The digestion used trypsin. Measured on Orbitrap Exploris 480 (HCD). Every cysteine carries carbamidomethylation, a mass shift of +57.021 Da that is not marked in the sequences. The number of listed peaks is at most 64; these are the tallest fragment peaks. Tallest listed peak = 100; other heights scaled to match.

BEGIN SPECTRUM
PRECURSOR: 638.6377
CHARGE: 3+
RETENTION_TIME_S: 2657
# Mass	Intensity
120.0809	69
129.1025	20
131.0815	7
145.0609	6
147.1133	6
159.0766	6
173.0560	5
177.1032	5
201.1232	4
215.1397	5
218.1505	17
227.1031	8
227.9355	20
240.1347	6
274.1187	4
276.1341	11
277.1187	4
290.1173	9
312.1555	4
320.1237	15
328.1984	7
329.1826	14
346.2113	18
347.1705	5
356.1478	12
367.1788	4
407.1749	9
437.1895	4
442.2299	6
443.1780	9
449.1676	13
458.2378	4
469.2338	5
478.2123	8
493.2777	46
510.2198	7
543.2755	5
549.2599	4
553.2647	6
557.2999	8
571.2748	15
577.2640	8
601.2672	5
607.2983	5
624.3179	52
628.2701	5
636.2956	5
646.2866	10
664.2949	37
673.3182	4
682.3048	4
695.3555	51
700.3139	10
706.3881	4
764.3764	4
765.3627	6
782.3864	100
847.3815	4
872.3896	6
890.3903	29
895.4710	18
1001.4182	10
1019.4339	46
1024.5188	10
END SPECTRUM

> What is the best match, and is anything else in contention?
DGFEKSPEELSAMFQAK
How sure: very strong, 99%

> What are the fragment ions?
120.0809 → Imm-F
129.1025 → y1-H2O
131.0815 → SA-CO internal
145.0609 → a2
147.1133 → y1
159.0766 → SA internal
173.0560 → b2
201.1232 → y2-NH3
218.1505 → y2
227.1031 → PE internal
276.1341 → FQ internal
277.1187 → FE internal
290.1173 → SAM internal
320.1237 → b3
328.1984 → y3-H2O
329.1826 → y3-NH3
346.2113 → y3
347.1705 → FQA internal
356.1478 → PEE internal
407.1749 → MFQ internal
437.1895 → b8-NH3++
442.2299 → EKSP internal
443.1780 → SPEE internal
449.1676 → b4
469.2338 → PEEL internal
478.2123 → AMFQ internal
493.2777 → y4
510.2198 → b9++
577.2640 → b5
601.2672 → b11-H2O++
624.3179 → y5
636.2956 → a6
646.2866 → b6-H2O
664.2949 → b6
695.3555 → y6
764.3764 → y7-H2O
765.3627 → y7-NH3
782.3864 → y7
890.3903 → b8
895.4710 → y8
1001.4182 → b9-H2O
1019.4339 → b9
1024.5188 → y9